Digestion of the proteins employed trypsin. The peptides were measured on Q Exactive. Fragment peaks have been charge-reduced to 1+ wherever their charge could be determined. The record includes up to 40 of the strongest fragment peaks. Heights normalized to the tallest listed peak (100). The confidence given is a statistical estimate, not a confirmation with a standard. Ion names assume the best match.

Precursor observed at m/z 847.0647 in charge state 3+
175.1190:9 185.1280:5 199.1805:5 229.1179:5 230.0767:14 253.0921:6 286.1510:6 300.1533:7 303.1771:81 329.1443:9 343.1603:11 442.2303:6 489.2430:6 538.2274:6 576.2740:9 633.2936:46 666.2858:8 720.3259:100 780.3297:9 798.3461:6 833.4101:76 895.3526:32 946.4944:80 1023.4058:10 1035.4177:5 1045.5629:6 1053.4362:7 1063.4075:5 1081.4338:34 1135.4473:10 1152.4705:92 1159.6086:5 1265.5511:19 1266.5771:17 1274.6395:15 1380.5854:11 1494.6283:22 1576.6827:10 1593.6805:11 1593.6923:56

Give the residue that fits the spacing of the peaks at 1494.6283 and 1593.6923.
With a residue mass of 99.0684, valine (V) matches the gap of 99.0640.

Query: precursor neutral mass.
In daltons, 2538.172, from (m/z − 1.00728) × 3.

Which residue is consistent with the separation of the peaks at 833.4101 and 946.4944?
The separation is 113.0843, consistent with leucine or isoleucine (L/I) at residue mass 113.0841.

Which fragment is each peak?
y1+: 175.1190
y2+: 303.1771
y4+: 489.2430
y5+: 576.2740
y6+: 633.2936
y7+: 720.3259
y8+: 833.4101
y9+: 946.4944
y10+: 1045.5629
y11+: 1159.6086
y12+: 1274.6395
b2+: 253.0921
b5+: 538.2274
b6+: 666.2858
b7+: 780.3297
b8+: 895.3526
b9+: 1081.4338
b10+: 1152.4705
b11+: 1265.5511
b12+: 1380.5854
b13+: 1494.6283
b14+: 1593.6923
y2-NH3+: 286.1510
b10-NH3+: 1135.4473
b14-NH3+: 1576.6827
a9+: 1053.4362
AI internal: 185.1280
LD internal: 229.1179
ND internal: 230.0767
AID internal: 300.1533
DNV internal: 329.1443
IDN internal: 343.1603
IDNV internal: 442.2303

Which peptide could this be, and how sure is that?
HDGLDQNDWAIDNVLISGSADQR
Estimated confidence: 99%